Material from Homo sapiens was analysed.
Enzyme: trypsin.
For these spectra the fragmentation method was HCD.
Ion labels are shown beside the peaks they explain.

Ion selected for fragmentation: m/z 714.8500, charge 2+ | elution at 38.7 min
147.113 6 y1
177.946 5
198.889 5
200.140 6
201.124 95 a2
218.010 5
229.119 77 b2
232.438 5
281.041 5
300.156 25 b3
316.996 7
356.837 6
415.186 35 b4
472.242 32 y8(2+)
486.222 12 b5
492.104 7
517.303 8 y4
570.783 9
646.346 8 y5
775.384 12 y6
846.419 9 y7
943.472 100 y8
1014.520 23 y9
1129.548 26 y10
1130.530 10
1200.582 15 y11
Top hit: DLADAPAEELQEK [firm, 99%]
Mods: none
Formula: C60H97N15O25
Calculated mass: 1427.6780 Da
Matched intensity: 87%
Protein match: Protein cramped-like (CRAMP1, Q96RY5)
Protein positions: 631-643
Organism: Homo sapiens
Neutral mass: 1427.685 Da
Order not shown by the fragments: D1-L2, L10-E12